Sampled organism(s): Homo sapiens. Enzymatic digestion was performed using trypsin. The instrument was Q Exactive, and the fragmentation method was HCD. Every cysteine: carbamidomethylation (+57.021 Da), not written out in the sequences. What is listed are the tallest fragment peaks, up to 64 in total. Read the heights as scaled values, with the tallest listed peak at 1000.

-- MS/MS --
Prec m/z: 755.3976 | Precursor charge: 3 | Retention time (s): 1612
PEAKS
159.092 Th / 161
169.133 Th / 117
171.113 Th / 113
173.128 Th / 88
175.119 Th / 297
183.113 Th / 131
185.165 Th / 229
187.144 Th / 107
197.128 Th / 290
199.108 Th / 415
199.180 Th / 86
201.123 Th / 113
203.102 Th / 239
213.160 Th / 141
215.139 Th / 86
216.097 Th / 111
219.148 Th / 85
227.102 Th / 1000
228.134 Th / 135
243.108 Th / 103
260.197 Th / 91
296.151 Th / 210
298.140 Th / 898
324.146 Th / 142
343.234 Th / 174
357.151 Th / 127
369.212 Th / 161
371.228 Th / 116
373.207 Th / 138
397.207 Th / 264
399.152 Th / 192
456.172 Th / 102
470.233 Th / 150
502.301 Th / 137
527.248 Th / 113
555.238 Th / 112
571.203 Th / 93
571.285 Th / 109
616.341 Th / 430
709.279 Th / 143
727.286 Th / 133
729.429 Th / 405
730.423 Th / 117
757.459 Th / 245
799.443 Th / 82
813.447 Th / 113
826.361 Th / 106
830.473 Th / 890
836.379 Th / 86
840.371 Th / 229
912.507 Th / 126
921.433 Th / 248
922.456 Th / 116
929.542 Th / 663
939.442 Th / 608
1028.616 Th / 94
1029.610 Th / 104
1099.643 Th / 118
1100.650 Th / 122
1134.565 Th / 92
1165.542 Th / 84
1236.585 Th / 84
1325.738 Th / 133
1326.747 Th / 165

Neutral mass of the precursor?
M = (m/z − 1.00728) × 3 = 2263.171 Da.

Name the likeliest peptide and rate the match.
VLN[Deamidated]GPEGDGVPEAVVTLNNQIK (confidence 0.90)

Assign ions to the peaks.
260.197 (y2+ +IK); 502.301 (y4+ +NQ); 616.341 (y5+ +N); 729.429 (y6+ +L); 830.473 (y7+ +T); 929.542 (y8+ +V); 1028.616 (y9+ +V); 1099.643 (y10+ +A); 1325.738 (y12+ +PE); 213.160 (b2+ +VL); 840.371 (b9+); 939.442 (b10+ +V); 1165.542 (b12+ +PE); 1236.585 (b13+ +A); 371.228 (y3-NH3+); 813.447 (y7-NH3+); 912.507 (y8-NH3+); 921.433 (b10-H2O+); 185.165 (a2+); 298.140 (int(PEA)); 357.151 (int(NNQ)); 397.207 (int(VPEA)); 399.152 (int(N[Deamidated]GPE)); 456.172 (int(PEGDG)); 470.233 (int(LNNQ)); 555.238 (int(PEGDGV)); 1029.610 (y9+ isotope); 1100.650 (y10+ isotope); 1326.747 (y12+ isotope)

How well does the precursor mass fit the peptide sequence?
The calculated m/z comes out at 755.3971, for an error of +0.6 ppm.

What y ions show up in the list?
y2, y4, y5, y6, y7, y8, y9, y10 and y12.

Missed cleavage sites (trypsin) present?
It has none.